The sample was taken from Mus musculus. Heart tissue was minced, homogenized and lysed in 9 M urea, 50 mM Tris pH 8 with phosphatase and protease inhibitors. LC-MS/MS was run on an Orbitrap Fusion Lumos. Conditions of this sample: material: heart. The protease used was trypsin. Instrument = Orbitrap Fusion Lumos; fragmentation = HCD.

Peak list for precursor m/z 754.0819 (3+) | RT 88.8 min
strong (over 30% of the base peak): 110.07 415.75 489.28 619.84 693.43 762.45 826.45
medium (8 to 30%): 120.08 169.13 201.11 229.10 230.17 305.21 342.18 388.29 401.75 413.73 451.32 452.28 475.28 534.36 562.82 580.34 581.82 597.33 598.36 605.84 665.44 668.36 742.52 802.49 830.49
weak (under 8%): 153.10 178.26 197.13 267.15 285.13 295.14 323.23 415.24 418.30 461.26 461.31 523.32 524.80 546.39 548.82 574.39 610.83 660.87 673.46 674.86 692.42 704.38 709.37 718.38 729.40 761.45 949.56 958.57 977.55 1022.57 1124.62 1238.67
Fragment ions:
m/z 110.07: Imm-H
m/z 120.08: Imm-F
m/z 169.13: int. PV-CO
m/z 197.13: int. PV
m/z 201.11: int. PM-CO
m/z 229.10: int. PM
m/z 267.15: int. FF-CO
m/z 285.13: int. HF
m/z 295.14: int. FF
m/z 305.21: whole tag
m/z 413.73: y4++
m/z 415.75: b5++
m/z 451.32: y1
m/z 452.28: b1
m/z 489.28: b6++
m/z 523.32: b2
m/z 534.36: y2-CH4SO
m/z 562.82: b7++
m/z 580.34: b3
m/z 598.36: y2
m/z 610.83: b8-H2O++
m/z 619.84: b8++
m/z 668.36: b9++
m/z 693.43: b4
m/z 729.40: y3
m/z 762.45: y4-CH4SO
m/z 802.49: a5
m/z 826.45: y4
m/z 830.49: b5
m/z 949.56: a6
m/z 958.57: y6-CH4SO
m/z 977.55: b6
m/z 1022.57: y6
m/z 1124.62: b7
m/z 1238.67: b8
Putative peptide: [+304.2071]-FAGLHFFNPVPMM[+15.9949]K[+304.2071]
Certainty: high, 95%
Chemical formula: C95[13C]14H164N20[15N]4O23S2 | Intensity explained: 77% | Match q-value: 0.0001 | Source protein: Hydroxyacyl-coenzyme A dehydrogenase, mitochondrial (Hadh, Q61425) | Observed mass: 2259.224 Da | Order taken from the database: none